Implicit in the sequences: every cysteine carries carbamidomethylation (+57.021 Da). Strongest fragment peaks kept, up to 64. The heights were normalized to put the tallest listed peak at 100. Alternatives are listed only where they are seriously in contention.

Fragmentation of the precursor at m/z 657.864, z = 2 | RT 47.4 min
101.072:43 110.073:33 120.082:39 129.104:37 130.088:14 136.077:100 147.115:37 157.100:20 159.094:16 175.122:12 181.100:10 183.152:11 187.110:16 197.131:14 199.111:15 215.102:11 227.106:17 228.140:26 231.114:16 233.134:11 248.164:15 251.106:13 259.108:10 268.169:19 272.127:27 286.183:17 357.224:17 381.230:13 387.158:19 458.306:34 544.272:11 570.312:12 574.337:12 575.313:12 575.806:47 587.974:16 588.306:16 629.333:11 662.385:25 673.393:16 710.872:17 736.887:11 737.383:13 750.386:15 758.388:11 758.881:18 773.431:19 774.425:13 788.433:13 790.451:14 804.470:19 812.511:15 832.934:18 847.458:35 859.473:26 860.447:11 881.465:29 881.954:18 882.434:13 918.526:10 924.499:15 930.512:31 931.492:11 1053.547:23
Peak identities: y_1 +R = 175.122; y_5 = 574.337; y_7 +DV = 788.433; y_8 +A = 859.473; y_9 +A = 930.512; b_2 +DV = 215.102; b_3 +G = 272.127; a_2 = 187.110; imm. Q = 101.072
Proposed peptide: DVGLAADVGTLQR (high)
Calculated mass: 1313.6939 Da; Intensity explained: 15%; Bond coverage: 7 of 12; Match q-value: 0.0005; Source protein: Delta(3,5)-Delta(2,4)-dienoyl-CoA isomerase, mitochondrial (ECH1, Q13011); Termini: one end was not made by the enzyme

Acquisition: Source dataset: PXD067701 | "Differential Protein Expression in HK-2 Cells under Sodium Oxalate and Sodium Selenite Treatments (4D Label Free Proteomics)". The specimen is from Homo sapiens. Conditions of this sample: strain: HK-2; material: cells; treatment: sodium oxalate. Digestion protease: trypsin. MS2 spectra: HCD, acquired on Q Exactive.